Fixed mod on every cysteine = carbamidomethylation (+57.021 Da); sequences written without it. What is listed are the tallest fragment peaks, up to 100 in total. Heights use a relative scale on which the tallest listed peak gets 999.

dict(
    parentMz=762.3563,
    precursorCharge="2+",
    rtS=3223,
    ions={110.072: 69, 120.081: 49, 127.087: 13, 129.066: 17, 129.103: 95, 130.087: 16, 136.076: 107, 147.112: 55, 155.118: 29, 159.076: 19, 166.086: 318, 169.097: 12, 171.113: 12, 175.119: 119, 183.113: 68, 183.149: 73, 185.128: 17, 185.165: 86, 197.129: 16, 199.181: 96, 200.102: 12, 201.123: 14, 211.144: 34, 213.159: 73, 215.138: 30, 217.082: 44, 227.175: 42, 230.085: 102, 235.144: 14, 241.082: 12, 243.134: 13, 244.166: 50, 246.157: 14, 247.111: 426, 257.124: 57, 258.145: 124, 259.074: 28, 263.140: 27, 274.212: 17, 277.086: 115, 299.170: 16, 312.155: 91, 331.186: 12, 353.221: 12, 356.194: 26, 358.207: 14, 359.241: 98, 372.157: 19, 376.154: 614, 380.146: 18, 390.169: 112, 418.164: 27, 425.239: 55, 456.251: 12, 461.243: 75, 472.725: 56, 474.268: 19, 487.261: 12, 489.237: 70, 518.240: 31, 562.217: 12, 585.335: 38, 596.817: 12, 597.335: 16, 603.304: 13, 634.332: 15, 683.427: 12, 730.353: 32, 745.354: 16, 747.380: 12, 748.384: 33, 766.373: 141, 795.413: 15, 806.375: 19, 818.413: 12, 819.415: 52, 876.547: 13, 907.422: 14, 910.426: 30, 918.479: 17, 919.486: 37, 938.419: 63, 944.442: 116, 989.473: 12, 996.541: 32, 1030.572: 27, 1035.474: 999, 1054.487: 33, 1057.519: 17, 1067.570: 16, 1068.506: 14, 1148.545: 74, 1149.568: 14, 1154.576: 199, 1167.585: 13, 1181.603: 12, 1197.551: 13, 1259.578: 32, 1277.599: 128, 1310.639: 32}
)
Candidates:
  VM[Oxidation]ELPGDYEDLAR [almost certain]
PTMs: oxidation on M2
Calculated monoisotopic mass: 1522.6974 Da
Precursor mass error: +0.5 ppm
Bond coverage: 10 of 12
Source protein: Adenylosuccinate synthetase (purA, Q1D936)
Location: 360-372
Measured neutral mass: 1522.698 Da
Fragment matches: 136.076 is immonium Y | 175.119 is y1 | 183.113 is b2-CH4SO | 183.149 is int(LP-CO) | 185.128 is int(LA) | 211.144 is int(LP) | 215.138 is int(EL-CO) | 243.134 is int(EL) | 246.157 is y2 | 247.111 is b2 | 259.074 is int(M[Oxidation]E-H2O) | 277.086 is int(M[Oxidation]E) | 312.155 is b3-CH4SO | 359.241 is y3 | 372.157 is int(M[Oxidation]EL-H2O) | 376.154 is b3 | 390.169 is int(M[Oxidation]EL) | 425.239 is b4-CH4SO | 461.243 is a4 | 474.268 is y4 | 489.237 is b4 | 518.240 is y9++ | 562.217 is int(PGDYE) | 603.304 is y5 | 730.353 is parent-CH4SO++ | 766.373 is y6 | 938.419 is y8 | 1035.474 is y9 | 1277.599 is y11
Apparently also in the isolation window: GAQVLFTPDGQAYR (2+), giving 129.066 is b2 | 257.124 is b3 | 356.194 is b4 | 806.375 is y7 | 907.422 is y8 | 1167.585 is y10

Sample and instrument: The sample under study is from Myxococcus xanthus DK 1622. Sample conditions: strain: DK1622 derivative. Digestion was done with trypsin. Note that the instrument was Q Exactive.